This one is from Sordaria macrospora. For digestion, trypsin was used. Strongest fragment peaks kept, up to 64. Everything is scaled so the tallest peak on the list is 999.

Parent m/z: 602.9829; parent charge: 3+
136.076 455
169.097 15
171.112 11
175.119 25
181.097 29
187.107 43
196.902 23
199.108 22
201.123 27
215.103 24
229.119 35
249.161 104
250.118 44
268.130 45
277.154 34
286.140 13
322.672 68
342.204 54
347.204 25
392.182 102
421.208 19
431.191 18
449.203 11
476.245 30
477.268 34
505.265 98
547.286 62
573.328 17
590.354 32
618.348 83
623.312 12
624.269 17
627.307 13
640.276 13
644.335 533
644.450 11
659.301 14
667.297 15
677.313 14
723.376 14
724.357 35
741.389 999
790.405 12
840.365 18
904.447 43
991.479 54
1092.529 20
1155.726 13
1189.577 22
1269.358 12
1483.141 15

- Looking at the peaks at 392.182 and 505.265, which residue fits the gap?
  The difference is 113.083, which corresponds to leucine or isoleucine (L/I), residue mass 113.084.

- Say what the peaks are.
  136.076,imm Y
169.097,int(PA)
171.112,int(PT-CO)
175.119,y1
181.097,int(PT-H2O)
199.108,int(PT)
201.123,int(LD-CO)
229.119,int(LD)
249.161,a2
268.130,int(PTS-H2O)
277.154,b2
286.140,int(PTS)
322.672,y6^2
342.204,int(LDL)
347.204,y3
392.182,b3
449.203,int(PTSY)
476.245,y4
477.268,a4
505.265,b4
547.286,y5
590.354,a5
618.348,b5
627.307,y6-NH3
644.335,y6
723.376,y7-H2O
724.357,y7-NH3
741.389,y7
904.447,y8
991.479,y9
1092.529,y10
1189.577,y11

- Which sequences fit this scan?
  - YLDLLPTSYPPAETAR (0.99)

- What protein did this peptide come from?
  Protein transport protein SEC31 (SMACR_06728, A0A8S8ZL78), residues 734 to 749.

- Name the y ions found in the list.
  y1, y3, y4, y5, y6, y7, y8, y9, y10 and y11.

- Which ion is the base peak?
  The peak at m/z 741.389 is assigned to y7, which represents the last 7 residues (PPAETAR), charge 1+.

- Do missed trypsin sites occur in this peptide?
  Missed sites: 0.